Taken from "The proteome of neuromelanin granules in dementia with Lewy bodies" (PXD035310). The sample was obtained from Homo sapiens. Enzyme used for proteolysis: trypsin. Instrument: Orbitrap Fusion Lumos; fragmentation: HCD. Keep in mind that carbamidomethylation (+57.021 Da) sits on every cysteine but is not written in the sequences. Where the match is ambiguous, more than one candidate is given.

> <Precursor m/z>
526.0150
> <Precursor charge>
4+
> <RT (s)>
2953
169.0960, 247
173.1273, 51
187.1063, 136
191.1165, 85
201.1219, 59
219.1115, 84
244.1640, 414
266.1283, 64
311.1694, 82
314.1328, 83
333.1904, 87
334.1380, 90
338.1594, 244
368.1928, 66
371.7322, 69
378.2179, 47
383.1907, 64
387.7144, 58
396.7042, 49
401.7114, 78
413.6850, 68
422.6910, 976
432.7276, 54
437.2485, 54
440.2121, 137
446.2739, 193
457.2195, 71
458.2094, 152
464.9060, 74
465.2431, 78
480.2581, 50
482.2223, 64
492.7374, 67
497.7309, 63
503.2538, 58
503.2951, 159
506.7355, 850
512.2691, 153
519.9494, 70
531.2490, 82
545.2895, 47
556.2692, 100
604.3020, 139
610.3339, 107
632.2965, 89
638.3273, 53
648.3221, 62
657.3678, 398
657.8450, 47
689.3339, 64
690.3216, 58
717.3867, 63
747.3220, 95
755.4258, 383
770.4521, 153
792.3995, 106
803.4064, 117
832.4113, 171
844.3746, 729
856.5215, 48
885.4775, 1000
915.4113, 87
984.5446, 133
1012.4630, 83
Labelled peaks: no ion series assigned
Peptide: no reliable match
Observed mass: 2100.031 Da